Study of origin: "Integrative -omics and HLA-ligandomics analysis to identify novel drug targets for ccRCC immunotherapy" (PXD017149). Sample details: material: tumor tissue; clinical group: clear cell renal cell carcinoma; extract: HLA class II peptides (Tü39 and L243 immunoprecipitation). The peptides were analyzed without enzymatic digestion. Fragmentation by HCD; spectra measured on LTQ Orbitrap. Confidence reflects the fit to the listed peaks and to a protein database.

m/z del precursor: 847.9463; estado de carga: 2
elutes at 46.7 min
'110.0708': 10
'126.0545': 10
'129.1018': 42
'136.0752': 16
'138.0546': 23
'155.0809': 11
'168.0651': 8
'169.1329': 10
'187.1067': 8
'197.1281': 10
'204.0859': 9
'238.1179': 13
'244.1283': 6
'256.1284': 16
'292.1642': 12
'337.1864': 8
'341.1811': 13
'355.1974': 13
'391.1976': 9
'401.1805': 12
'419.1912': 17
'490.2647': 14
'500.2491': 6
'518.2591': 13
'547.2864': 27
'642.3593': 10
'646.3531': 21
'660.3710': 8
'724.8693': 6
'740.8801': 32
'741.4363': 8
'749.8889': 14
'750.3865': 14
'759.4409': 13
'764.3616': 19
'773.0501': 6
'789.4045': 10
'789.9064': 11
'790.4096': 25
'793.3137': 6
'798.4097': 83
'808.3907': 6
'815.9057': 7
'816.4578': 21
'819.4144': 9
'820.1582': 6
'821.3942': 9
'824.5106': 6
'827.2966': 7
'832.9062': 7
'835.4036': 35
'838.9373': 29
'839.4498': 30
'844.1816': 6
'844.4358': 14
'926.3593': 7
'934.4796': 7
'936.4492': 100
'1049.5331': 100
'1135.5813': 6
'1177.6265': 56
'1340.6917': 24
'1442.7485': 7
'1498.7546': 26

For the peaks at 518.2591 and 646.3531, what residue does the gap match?
Here the gap is 128.0940, a match for lysine (K) with its residue mass of 128.0950.

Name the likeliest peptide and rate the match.
VPGTYKITASARGYNP (confident)

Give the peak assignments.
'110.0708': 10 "none"
'126.0545': 10 "none"
'129.1018': 42 "none"
'136.0752': 16 "immonium Y"
'138.0546': 23 "none"
'155.0809': 11 "int. PG"
'168.0651': 8 "none"
'169.1329': 10 "a_2"
'187.1067': 8 "none"
'197.1281': 10 "b_2"
'204.0859': 9 "none"
'238.1179': 13 "int. PGT-H2O"
'244.1283': 6 "none"
'256.1284': 16 "int. PGT"
'292.1642': 12 "int. YK"
'337.1864': 8 "b_4-H2O"
'341.1811': 13 "none"
'355.1974': 13 "b_4"
'391.1976': 9 "none"
'401.1805': 12 "none"
'419.1912': 17 "int. PGTY"
'490.2647': 14 "a_5"
'500.2491': 6 "b_5-H2O"
'518.2591': 13 "b_5"
'547.2864': 27 "int. PGTYK"
'642.3593': 10 "none"
'646.3531': 21 "b_6"
'660.3710': 8 "int. PGTYKI"
'724.8693': 6 "none"
'740.8801': 32 "y_14-H2O++"
'741.4363': 8 "none"
'749.8889': 14 "y_14++"
'750.3865': 14 "y_14++ 13C"
'759.4409': 13 "b_7"
'764.3616': 19 "y_7"
'773.0501': 6 "none"
'789.4045': 10 "y_15-H2O++"
'789.9064': 11 "y_15-H2O++ 13C"
'790.4096': 25 "b_15++"
'793.3137': 6 "none"
'798.4097': 83 "y_15++"
'808.3907': 6 "none"
'815.9057': 7 "none"
'816.4578': 21 "none"
'819.4144': 9 "none"
'820.1582': 6 "none"
'821.3942': 9 "none"
'824.5106': 6 "none"
'827.2966': 7 "none"
'832.9062': 7 "none"
'835.4036': 35 "y_8"
'838.9373': 29 "precursor-H2O++"
'839.4498': 30 "none"
'844.1816': 6 "none"
'844.4358': 14 "none"
'926.3593': 7 "none"
'934.4796': 7 "none"
'936.4492': 100 "y_9"
'1049.5331': 100 "y_10"
'1135.5813': 6 "none"
'1177.6265': 56 "y_11"
'1340.6917': 24 "y_12"
'1442.7485': 7 "none"
'1498.7546': 26 "y_14"

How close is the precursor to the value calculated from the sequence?
Error -0.4 ppm vs. calculated m/z 847.9467.

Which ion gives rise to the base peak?
The identity of the m/z 936.4492 peak is y_9: the last 9 residues (TASARGYNP), charge 1+.